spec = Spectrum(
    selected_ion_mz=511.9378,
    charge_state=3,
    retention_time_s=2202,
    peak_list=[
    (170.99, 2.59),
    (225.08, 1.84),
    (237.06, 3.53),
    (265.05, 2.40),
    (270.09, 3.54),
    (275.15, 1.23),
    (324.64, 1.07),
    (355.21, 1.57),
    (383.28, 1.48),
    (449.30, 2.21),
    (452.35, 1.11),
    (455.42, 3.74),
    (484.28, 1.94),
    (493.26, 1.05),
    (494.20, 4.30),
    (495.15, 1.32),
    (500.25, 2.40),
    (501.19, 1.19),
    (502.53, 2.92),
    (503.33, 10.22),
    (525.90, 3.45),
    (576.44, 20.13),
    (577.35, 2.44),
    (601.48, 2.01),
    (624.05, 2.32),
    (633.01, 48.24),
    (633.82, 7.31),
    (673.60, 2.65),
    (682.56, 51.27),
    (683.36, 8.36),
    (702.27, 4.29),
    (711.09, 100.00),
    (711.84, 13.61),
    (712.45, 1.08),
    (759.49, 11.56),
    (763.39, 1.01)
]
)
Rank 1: IGVLTSSLDDEEKK
Match confidence: 99%
Modifications: none; Elemental formula: C65H112N16O26; Calculated monoisotopic mass: 1532.7934 Da; Error: -1.2 ppm; Share of listed intensity explained: 70%; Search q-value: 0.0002; Observed mass: 1532.792 Da; Order not fixed by the main ion series: S6-K14
Annotation: 170.99 b2 | 270.09 b3 | 455.42 y12(3+) | 525.90 y9(2+) | 576.44 y10(2+) | 633.01 y11(2+) | 682.56 y12(2+) | 711.09 y13(2+)

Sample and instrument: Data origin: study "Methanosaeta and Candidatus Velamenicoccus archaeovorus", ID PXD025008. Experimental condition: run type: fraction series; organism: Methanosaeta and Candidatus Velamenicoccus archaeovorus (enrichment culture); material: cells; medium: methanogenic medium with limonene as carbon source; extract: 10 000 S pellet (10kS cells); fraction: gel slice 01. Proteolysis: trypsin. Instrument: LTQ Orbitrap Velos, CID. Fragment tolerance: 0.5 m/z.